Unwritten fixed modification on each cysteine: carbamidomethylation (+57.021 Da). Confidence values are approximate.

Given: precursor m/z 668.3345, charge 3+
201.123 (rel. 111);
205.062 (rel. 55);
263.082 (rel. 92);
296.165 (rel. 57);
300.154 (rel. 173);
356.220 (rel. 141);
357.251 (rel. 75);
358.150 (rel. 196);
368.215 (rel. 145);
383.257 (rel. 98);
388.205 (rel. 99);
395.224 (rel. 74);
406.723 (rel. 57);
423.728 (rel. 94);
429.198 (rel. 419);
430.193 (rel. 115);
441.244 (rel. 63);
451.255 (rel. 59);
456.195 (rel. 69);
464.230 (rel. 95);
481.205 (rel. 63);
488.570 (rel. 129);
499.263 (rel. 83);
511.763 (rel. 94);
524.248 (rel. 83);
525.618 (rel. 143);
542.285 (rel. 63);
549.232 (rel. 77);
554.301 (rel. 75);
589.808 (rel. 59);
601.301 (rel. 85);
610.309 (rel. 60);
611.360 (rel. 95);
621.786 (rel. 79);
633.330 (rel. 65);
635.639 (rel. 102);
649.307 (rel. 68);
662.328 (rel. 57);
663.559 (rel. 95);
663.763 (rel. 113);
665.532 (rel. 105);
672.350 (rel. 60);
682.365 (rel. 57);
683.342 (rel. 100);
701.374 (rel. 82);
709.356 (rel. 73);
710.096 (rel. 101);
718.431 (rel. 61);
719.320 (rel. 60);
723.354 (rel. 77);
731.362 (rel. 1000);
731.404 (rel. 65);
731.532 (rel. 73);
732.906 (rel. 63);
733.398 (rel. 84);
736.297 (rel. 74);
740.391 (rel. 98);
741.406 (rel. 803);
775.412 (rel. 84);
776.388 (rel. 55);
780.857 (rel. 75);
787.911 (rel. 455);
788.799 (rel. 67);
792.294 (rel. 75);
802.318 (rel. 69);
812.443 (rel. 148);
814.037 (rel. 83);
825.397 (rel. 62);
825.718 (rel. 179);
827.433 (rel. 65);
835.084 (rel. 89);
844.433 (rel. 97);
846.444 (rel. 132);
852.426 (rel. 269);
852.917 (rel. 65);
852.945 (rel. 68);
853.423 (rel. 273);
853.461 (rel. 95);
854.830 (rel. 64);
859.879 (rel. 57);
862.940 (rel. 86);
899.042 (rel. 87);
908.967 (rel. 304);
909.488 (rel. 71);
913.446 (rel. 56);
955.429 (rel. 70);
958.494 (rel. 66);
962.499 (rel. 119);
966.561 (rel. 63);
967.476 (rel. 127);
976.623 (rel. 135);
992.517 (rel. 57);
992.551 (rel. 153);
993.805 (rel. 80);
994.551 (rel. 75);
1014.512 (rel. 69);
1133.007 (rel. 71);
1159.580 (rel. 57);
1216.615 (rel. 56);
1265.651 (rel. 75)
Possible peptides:
1) ADLELPWRPLYDMVER: probable, 90%
Molecular formula: C91H139N23O26S | Calculated monoisotopic mass: 2001.9982 Da | Mass error: -8.3 ppm | Explained intensity: 26% | Bond coverage: 6 of 15 | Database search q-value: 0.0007 | Source protein: Proteasome activator complex subunit 4 (PSME4, Q14997) | Taxon: Homo sapiens | Precursor neutral mass: 2001.982 Da
Fragment ions:
731.36 → y11(2+)
787.91 → y12(2+)
429.20 → b4
908.97 → y14(2+)
852.43 → y13(2+)
300.15 → b3
356.22 → int LEL
649.31 → y5
542.29 → b5
589.81 → y9(2+)
662.33 → p-H2O(3+)

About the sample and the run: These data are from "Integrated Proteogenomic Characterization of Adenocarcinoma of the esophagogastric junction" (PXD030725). The sample was sourced from Homo sapiens. The sample: material: esophagogastric junction tissue. The proteins were cleaved with trypsin. Mass spectrometer used: autoflex.